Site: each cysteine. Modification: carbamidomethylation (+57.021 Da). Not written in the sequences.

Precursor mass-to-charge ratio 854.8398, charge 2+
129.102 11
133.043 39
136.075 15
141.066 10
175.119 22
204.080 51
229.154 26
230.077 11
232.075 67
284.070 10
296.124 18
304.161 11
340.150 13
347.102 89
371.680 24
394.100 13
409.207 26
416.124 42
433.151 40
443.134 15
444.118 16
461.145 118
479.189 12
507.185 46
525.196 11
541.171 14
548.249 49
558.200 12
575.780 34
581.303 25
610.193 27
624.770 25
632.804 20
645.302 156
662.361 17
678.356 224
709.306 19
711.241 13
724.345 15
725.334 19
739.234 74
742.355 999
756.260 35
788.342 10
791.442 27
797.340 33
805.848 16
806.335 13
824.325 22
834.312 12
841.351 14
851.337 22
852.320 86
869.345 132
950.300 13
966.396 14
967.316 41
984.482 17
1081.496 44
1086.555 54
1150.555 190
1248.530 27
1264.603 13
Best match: CADNPS[Phospho]ELPPPM[Oxidation]ER
Conf.: 0.95
Molecular formula: C66H106N19O28PS2 | Precursor mass error: +1.0 ppm | Bonds covered: 10 of 13 | Protein match: Segment polarity protein dishevelled homolog DVL-3 (DVL3, Q92997) | Residues: 92-105 | Taxon: Homo sapiens | Specificity: one end was not made by the enzyme
Annotated peaks:
| m/z | ion |
|---|---|
| 133.043 | a1 |
| 175.119 | y1 |
| 204.080 | a2 |
| 230.077 | internal DN |
| 232.075 | b2 |
| 304.161 | y2 |
| 347.102 | b3 |
| 394.100 | internal PS[Phospho]E |
| 433.151 | a4 |
| 443.134 | b4-18 |
| 444.118 | b4-17 |
| 461.145 | b4 |
| 507.185 | internal PS[Phospho]EL |
| 541.171 | b5-17 |
| 548.249 | y4 |
| 558.200 | b5 |
| 575.780 | y10-98^2+ |
| 581.303 | y5-64 |
| 624.770 | y10^2+ |
| 632.804 | y11-98^2+ |
| 645.302 | y5 |
| 678.356 | y6-64 |
| 724.345 | y6-18 |
| 725.334 | y6-17 |
| 742.355 | y6 |
| 756.260 | b7-98 |
| 791.442 | y7-64 |
| 805.848 | p-98^2+ |
| 869.345 | b8-98 |
| 950.300 | b8-17 |
| 966.396 | b9-98 |
| 967.316 | b8 |
| 984.482 | y8 |
| 1150.555 | y10-98 |
| 1248.530 | y10 |
| 1264.603 | y11-98 |

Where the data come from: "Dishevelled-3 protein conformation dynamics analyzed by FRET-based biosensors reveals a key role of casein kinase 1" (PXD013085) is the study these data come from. Sample origin: Homo sapiens. FLAG-DVL3 immunoprecipitation from HEK293, SDS-PAGE band excision, trypsin then chymotrypsin digestion; 1/10 analysed directly, rest TiO2 phosphopeptide-enriched; nanoLC C18 65 min gradient, Orbitrap Elite or Fusion Lumos, DDA HCD. Sample details: strain: HEK293; material: immunoprecipitated FLAG-DVL3 gel band from cells; genotype: FLAG-DVL3 overexpression; extract: TiO2 phosphopeptide enrichment; method: nanoLC-MS/MS DDA HCD, 65 min gradient. Proteins were digested with trypsin. How were the ions fragmented? By HCD.